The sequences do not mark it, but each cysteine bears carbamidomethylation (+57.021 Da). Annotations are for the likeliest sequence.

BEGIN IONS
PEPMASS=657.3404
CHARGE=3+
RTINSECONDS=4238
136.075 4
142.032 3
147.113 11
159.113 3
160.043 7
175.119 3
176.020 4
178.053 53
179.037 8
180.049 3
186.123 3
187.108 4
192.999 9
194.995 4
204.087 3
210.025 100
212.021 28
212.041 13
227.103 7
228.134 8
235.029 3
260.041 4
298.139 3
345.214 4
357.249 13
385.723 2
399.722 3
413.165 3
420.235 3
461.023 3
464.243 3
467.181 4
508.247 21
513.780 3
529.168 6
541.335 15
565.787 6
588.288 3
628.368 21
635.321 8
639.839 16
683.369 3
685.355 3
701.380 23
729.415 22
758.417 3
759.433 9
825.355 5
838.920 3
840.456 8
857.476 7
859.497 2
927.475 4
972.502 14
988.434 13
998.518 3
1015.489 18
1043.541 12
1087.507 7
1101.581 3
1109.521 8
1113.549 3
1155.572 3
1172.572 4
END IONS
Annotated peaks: 147.113: y1 | 228.134: b4-H2O²⁺ | 298.139: PEA internal | 357.249: y3 | 399.722: b7²⁺ | 413.165: PEAD internal | 420.235: y8-H2O²⁺ | 464.243: b8²⁺ | 541.335: y5 | 628.368: y6 | 635.321: y12²⁺ | 683.369: b6-H2O | 701.380: b6 | 729.415: y7 | 840.456: y8-NH3 | 857.476: y8 | 927.475: b8 | 972.502: y9 | 998.518: b9 | 1043.541: y10 | 1113.549: b10 | 1172.572: y11
Possible identities:
1. KKESDLPEADQTSPSPIK [99%]
PTMs: none | Precursor error: -0.5 ppm | Matched intensity: 32% | Cleavages seen: 10 of 17 | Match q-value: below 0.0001 | From protein: Translocating chain-associated membrane protein (TRAM, Q9U1L3) | Measured neutral mass: 1968.999 Da

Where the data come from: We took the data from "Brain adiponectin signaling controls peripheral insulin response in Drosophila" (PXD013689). The sample derives from Drosophila melanogaster. Sample details: material: whole larvae lysate; extract: anti-Myc immunoprecipitation. Proteins were cut into peptides with trypsin. These spectra were measured on Q Exactive.